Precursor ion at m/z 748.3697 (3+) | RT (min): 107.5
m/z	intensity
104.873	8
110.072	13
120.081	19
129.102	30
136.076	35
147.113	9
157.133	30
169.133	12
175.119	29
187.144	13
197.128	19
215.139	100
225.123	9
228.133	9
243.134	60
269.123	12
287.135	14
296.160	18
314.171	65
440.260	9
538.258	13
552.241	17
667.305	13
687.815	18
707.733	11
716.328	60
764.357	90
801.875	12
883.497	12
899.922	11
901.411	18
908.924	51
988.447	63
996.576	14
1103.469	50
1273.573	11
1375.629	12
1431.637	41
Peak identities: y1 +R at 175.119, y4 +FSE at 538.258, y5 +E at 667.305, y6 +P at 764.357, y7 +H at 901.411, y8 +S at 988.447, y9 +N(deam) at 1103.469, y9 2+ at 552.241, y11 +GL at 1273.573, y12 2+ +T at 687.815, y13 +G at 1431.637, y13 2+ at 716.328, y18 2+ at 908.924, b2 +EI at 243.134, b3 +A at 314.171, y2-NH3 at 287.135, y18-H2O 2+ at 899.922, b2-H2O at 225.123, b3-H2O at 296.160, a2 at 215.139, int. IGG at 228.133, immonium H at 110.072, immonium F at 120.081
Leading candidate: EIAIGGTAVGTGLN(deam)SHPEFSER
Assignment confidence: 0.70
Competing matches: EIAIGGTAVGTGIN(deam)SHPEFSER [0.25]

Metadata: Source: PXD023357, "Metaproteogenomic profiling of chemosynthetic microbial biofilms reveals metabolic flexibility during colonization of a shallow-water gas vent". Experimental condition: organism: microbial mat metagenome (Epsilon- and Gammaproteobacteria); material: filamentous microbial biofilm; setting: shallow-water marine gas vent, about 3 m depth; extract: total protein, Laemmli buffer and urea, in-gel trypsin digest; method: label-free nanoLC-MS/MS, C18, Q Exactive HF, data-dependent acquisition. The sample was digested using trypsin.